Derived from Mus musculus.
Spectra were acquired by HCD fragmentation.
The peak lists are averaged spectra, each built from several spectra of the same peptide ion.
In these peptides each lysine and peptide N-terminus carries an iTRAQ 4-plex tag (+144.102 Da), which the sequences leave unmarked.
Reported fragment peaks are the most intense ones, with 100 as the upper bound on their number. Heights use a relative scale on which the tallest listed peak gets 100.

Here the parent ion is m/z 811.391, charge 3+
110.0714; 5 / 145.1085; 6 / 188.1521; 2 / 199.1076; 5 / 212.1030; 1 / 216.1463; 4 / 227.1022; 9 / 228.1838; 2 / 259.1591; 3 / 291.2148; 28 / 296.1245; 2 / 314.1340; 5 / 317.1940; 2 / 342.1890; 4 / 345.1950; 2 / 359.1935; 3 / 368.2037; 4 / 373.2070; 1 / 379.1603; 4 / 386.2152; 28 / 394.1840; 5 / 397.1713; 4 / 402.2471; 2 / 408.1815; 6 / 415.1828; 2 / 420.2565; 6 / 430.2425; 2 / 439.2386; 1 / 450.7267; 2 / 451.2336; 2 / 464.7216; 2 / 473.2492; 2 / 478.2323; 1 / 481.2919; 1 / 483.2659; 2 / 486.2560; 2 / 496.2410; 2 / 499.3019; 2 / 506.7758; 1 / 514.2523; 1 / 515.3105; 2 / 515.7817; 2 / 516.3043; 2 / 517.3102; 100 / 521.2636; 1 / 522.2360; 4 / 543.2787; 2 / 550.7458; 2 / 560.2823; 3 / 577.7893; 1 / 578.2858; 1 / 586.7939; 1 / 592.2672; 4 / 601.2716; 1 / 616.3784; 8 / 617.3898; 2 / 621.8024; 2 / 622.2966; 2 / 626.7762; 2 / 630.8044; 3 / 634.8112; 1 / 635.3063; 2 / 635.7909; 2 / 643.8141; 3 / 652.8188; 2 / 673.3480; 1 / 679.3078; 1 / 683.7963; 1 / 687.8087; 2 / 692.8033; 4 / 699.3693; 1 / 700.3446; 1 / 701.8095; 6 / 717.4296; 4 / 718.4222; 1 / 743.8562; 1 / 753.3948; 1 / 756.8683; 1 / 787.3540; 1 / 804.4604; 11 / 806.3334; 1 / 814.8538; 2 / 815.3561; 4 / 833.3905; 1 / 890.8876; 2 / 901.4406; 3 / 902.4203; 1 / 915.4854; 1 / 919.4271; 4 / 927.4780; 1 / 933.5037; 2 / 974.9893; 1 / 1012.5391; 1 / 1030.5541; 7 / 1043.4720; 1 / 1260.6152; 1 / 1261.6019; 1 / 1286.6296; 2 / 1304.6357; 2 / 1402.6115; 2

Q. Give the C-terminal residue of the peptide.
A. The residue is lysine (K).

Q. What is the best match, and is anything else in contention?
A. ATS(ph)PPHLDGTSNPESTVPEK
Match confidence: 98%

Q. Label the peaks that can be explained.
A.
291.2148  y1
420.2565  y2
517.3102  y3
259.1591  y3(2+)
616.3784  y4
717.4296  y5
804.4604  y6
933.5037  y7
1030.5541  y8
515.7817  y8(2+)
974.9893  y17(2+)
216.1463  b1
317.1940  b2
815.3561  b6
408.1815  b6(2+)
464.7216  b7(2+)
1043.4720  b8
522.2360  b8(2+)
550.7458  b9(2+)
601.2716  b10(2+)
1402.6115  b12
701.8095  b12(2+)
814.8538  b14(2+)
402.2471  y2-H2O
499.3019  y3-H2O
915.4854  y7-H2O
1012.5391  y8-H2O
506.7758  y8-H2O(2+)
743.8562  y13-H2O(2+)
386.2152  b3-H3PO4
483.2659  b4-H3PO4
359.1935  b6-H3PO4(2+)
473.2492  b8-H3PO4(2+)
592.2672  b10-H2O(2+)
1304.6357  b12-H3PO4
652.8188  b12-H3PO4(2+)
692.8033  b12-H2O(2+)
188.1521  a1
787.3540  a6
199.1076  internal PE-CO
212.1030  internal NP
227.1022  internal PE
296.1245  internal PES-H2O
314.1340  internal PES
415.1828  internal PEST
514.2523  internal PESTV
560.2823  internal PPHLD
110.0714  imm H
145.1085  intact tag
617.3898  y4 13C
718.4222  y5 13C

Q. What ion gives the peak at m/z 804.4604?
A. At m/z 804.4604: y6, corresponding to the last 6 residues (STVPEK), charge 1+.